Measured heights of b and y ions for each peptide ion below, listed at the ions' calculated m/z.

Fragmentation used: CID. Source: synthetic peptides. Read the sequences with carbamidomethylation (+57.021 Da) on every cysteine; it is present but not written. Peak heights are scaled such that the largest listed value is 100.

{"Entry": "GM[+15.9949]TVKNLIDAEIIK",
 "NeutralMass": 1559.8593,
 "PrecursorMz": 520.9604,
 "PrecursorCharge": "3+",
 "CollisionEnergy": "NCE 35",
 "peak_mz": [147.113, 187.144, 205.064, 260.197, 287.184, 306.112, 324.163, 344.697, 373.281, 380.705, 401.239, 405.180, 437.247, 457.781, 494.760, 502.324, 514.803, 530.279, 533.275, 573.361, 578.850, 594.800, 628.385, 647.318, 651.342, 678.909, 688.388, 707.884, 752.426, 760.402, 801.472, 873.486, 914.556, 988.513, 1028.599, 1059.550, 1188.593, 1301.677],
 "I": [1, 1, 1, 1, 1, 1, 1, 3, 2, 14, 8, 5, 40, 1, 8, 5, 5, 1, 1, 7, 3, 2, 6, 1, 4, 18, 100, 6, 1, 21, 12, 1, 1, 1, 1, 1, 1, 1],
 "ion": ["y1", "y3++", "b2", "y2", "y5++", "b3", "b6++", "y6++", "y3", "b7++", "y7++", "b4", "b8++", "y8++", "b9++", "y4", "y9++", "b10++", "b5", "y5", "y10++", "b11++", "y11++", "b6", "b12++", "y12++", "y6", "b13++", "y13++", "b7", "y7", "b8", "y8", "b9", "y9", "b10", "b11", "b12"]}

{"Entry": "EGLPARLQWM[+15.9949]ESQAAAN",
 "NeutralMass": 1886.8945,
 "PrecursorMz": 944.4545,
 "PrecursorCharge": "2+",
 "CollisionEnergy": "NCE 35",
 "peak_mz": [275.135, 300.155, 346.172, 397.208, 433.248, 468.245, 474.231, 526.288, 561.263, 624.346, 664.327, 690.305, 707.843, 737.430, 746.354, 771.872, 794.880, 807.391, 837.341, 842.909, 851.422, 865.489, 878.428, 879.933, 1023.420, 1051.568, 1151.479, 1198.604, 1264.563, 1327.646, 1414.678, 1420.664, 1491.701, 1542.737, 1588.754, 1613.774, 1684.811, 1755.848, 1758.859],
 "I": [1, 1, 3, 1, 1, 1, 2, 1, 3, 4, 1, 5, 2, 6, 1, 12, 29, 47, 8, 79, 4, 20, 100, 5, 12, 11, 3, 9, 2, 8, 6, 2, 1, 11, 1, 4, 1, 1, 1],
 "ion": ["y3", "b3", "y4", "b4", "b8++", "b5", "y5", "b9++", "y6", "b6", "b11++", "y7", "b12++", "b7", "y13++", "b13++", "y14++", "b14++", "y8", "b15++", "y15++", "b8", "b16++", "y16++", "y9", "b9", "y10", "b10", "y11", "b11", "b12", "y12", "y13", "b13", "y14", "b14", "b15", "b16", "y16"]}

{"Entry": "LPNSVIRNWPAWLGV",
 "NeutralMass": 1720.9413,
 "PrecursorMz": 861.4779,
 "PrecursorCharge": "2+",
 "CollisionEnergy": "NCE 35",
 "peak_mz": [288.192, 325.187, 412.219, 474.271, 511.287, 545.308, 589.327, 606.338, 624.372, 624.846, 642.361, 699.388, 717.886, 756.410, 774.428, 780.473, 802.938, 804.936, 828.440, 894.516, 942.483, 1080.595, 1098.584, 1177.648, 1211.668, 1248.685, 1310.737, 1397.769, 1434.764, 1511.812, 1547.848],
 "I": [2, 1, 1, 6, 4, 1, 2, 2, 12, 12, 45, 1, 48, 2, 100, 9, 29, 14, 7, 5, 3, 71, 12, 2, 13, 20, 2, 2, 8, 1, 1],
 "ion": ["y3", "b3", "b4", "y4", "b5", "y5", "b10++", "y10++", "b6", "b11++", "y6", "y12++", "b12++", "y13++", "b13++", "b7", "b14++", "y14++", "y7", "b8", "y8", "b9", "y9", "b10", "y10", "b11", "y11", "y12", "b12", "y13", "b13"]}

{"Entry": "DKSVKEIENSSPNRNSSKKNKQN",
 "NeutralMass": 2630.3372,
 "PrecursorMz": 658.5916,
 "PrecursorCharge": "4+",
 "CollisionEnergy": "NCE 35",
 "peak_mz": [186.780, 195.111, 211.122, 215.618, 244.129, 252.132, 261.119, 316.180, 331.161, 344.187, 380.227, 389.214, 401.890, 430.230, 439.904, 472.255, 501.266, 503.257, 522.272, 528.937, 530.276, 558.325, 568.291, 595.962, 602.331, 609.304, 611.305, 624.973, 631.352, 649.000, 657.830, 667.671, 687.367, 707.879, 710.370, 734.712, 751.395, 759.447, 791.082, 794.911, 796.746, 800.451, 833.768, 839.444, 846.479, 849.924, 916.454, 929.494, 936.956, 972.996, 1001.003, 1037.517, 1065.051, 1101.565, 1130.569, 1203.655],
 "I": [1, 1, 1, 1, 11, 1, 1, 1, 6, 1, 2, 3, 1, 7, 2, 4, 6, 3, 8, 5, 9, 7, 12, 14, 13, 3, 12, 3, 22, 24, 1, 5, 7, 52, 11, 36, 19, 6, 91, 58, 100, 7, 15, 3, 4, 3, 10, 8, 5, 7, 4, 4, 5, 2, 1, 1],
 "ion": ["b5+++", "y3++", "y5+++", "b4++", "b2", "y4++", "y2", "y5++", "b3", "b6++", "y6++", "y3", "y10+++", "b4", "y11+++", "y12+++", "y13+++", "y4", "b9++", "b14+++", "y14+++", "b5", "y15+++", "b16+++", "y10++", "b11++", "y16+++", "b17+++", "y5", "y17+++", "b12++", "b18+++", "b6", "y12++", "b19+++", "y19+++", "y13++", "y6", "b21+++", "y14++", "y21+++", "b7", "b22+++", "y22+++", "y7", "b15++", "y16++", "b8", "b17++", "y17++", "b18++", "y18++", "b19++", "y19++", "b10", "y10"]}

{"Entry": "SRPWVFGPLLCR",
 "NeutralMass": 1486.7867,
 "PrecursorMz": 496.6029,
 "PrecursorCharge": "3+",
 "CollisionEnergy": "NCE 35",
 "peak_mz": [168.078, 171.100, 175.119, 224.620, 244.140, 264.140, 281.163, 313.674, 329.689, 335.150, 341.193, 358.200, 387.208, 415.719, 431.734, 448.234, 464.245, 481.268, 520.787, 527.273, 561.318, 574.308, 577.329, 622.834, 626.341, 657.345, 658.370, 700.885, 715.392, 773.409, 830.431, 862.460, 927.484, 961.529, 1040.568],
 "I": [1, 1, 1, 1, 2, 1, 1, 5, 74, 13, 1, 53, 36, 100, 26, 23, 6, 3, 22, 2, 6, 1, 19, 11, 29, 3, 50, 1, 27, 23, 26, 6, 1, 1, 1],
 "ion": ["y2++", "b3++", "y1", "y3++", "b2", "b4++", "y4++", "b5++", "y5++", "y2", "b3", "y6++", "b6++", "b7++", "y7++", "y3", "b8++", "y8++", "b9++", "b4", "y4", "y9++", "b10++", "y10++", "b5", "b11++", "y5", "y11++", "y6", "b6", "b7", "y7", "b8", "y8", "b9"]}